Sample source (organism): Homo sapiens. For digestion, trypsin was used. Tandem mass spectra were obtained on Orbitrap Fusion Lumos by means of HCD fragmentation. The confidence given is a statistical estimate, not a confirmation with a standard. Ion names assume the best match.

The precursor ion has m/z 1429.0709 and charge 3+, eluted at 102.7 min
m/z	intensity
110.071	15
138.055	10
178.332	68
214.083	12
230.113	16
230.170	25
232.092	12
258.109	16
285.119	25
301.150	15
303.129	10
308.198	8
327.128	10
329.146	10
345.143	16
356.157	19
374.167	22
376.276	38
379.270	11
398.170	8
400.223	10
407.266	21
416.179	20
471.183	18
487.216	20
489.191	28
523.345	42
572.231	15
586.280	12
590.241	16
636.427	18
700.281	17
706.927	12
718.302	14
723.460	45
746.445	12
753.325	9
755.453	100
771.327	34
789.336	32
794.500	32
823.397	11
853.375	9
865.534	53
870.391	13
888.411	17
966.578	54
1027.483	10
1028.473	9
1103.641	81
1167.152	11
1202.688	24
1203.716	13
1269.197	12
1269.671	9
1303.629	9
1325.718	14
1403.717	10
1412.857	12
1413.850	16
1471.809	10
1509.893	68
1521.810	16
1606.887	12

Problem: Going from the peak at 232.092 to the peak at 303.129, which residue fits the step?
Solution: Observed 71.037, residue mass 71.037, matched to alanine (A).

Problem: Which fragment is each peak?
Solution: {"376.276": "y1 +K[+229.1629]", "523.345": "y2 +F", "636.427": "y3 +L", "723.460": "y4 +S", "794.500": "y5 +A", "865.534": "y6 +A", "966.578": "y7 +T", "1103.641": "y8 +H", "1412.857": "y11 +PLV", "706.927": "y11 2+", "1509.893": "y12 +P", "755.453": "y12 2+", "232.092": "b3 +SGS", "303.129": "b4 +A", "374.167": "b5 +A", "489.191": "b6 +D", "590.241": "b7 +T", "718.302": "b8 +Q", "789.336": "b9 +A", "888.411": "b10 +V", "746.445": "y12-H2O 2+", "214.083": "b3-H2O", "285.119": "b4-H2O", "356.157": "b5-H2O", "471.183": "b6-H2O", "572.231": "b7-H2O", "700.281": "b8-H2O", "771.327": "b9-H2O", "870.391": "b10-H2O", "230.113": "internal TQ", "258.109": "internal AAD", "301.150": "internal TQA", "308.198": "internal PPL", "327.128": "internal DTQ-H2O", "345.143": "internal DTQ", "407.266": "internal PPLV", "416.179": "internal ADTQ", "110.071": "imm. H", "230.170": "intact tag", "1413.850": "y11 M+1"}

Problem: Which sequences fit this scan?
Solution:
- SGSAADTQAVADAVTYQLGFHSIELNEPPLVHTAASLFK[+229.1629] - very high